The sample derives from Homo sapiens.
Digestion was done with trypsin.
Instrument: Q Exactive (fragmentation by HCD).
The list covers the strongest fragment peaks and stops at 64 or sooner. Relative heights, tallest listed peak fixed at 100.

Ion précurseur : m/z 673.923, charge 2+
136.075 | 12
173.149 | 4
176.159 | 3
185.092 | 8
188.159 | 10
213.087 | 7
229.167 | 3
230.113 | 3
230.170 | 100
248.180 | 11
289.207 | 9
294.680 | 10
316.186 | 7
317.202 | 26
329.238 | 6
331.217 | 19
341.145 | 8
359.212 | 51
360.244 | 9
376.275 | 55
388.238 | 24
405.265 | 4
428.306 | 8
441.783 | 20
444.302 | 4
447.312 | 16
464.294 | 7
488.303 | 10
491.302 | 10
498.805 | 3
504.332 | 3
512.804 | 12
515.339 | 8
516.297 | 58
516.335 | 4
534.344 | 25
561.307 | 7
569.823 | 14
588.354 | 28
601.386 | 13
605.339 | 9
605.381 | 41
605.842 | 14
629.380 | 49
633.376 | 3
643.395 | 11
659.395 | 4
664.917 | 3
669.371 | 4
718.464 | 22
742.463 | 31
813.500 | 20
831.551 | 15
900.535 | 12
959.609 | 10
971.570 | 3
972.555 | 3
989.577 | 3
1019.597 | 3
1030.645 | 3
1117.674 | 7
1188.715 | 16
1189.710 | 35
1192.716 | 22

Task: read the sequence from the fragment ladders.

The precursor at m/z 673.923 with charge 2+ has a neutral mass of 1345.831 Da.

y-ion ladder, read starting at the C-terminus, from H2O plus a proton (19.018):
y1 376.275: +357.257 = K(+229.16)
y2 447.312: +71.037 = A
y3 534.344: +87.032 = S
y4 605.381: +71.037 = A
y5 718.464: +113.083 = L/I
y6 831.551: +113.087 = L/I
y7 959.609: +128.058 = Q
y8 1030.645: +71.036 = A
Gap between the last y ion and the whole peptide (MH+): 316.19 = S with the terminal +229.16

The b-ion series, read from the N-terminus, with a start of 1.007 (one proton):
b1 317.202: +316.195 = S with the terminal +229.16
b2 388.238: +71.036 = A
b3 516.297: +128.059 = Q
b4 629.380: +113.083 = L/I
b5 742.463: +113.083 = L/I
b6 813.500: +71.037 = A
b7 900.535: +87.035 = S
b8 971.570: +71.035 = A
Gap between the last b ion and the whole peptide (MH+, less water): 357.26 = K(+229.16)

Result: (tmt)-SAQLIASAK(tmt), 1345.833 Da (calculated). These steps cannot tell L from I.

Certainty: 99%
What each peak is:
mz,ion
376.275,y1
447.312,y2
534.344,y3
605.381,y4
718.464,y5
831.551,y6
959.609,y7
1030.645,y8
317.202,b1
388.238,b2
516.297,b3
629.380,b4
742.463,b5
813.500,b6
900.535,b7
971.570,b8
516.335,y3-H2O
588.354,y4-NH3
294.680,y4-NH3++
289.207,a1
360.244,a2
488.303,a3
601.386,a4
664.917,parent-H2O++
230.113,internal ASA
230.170,intact tag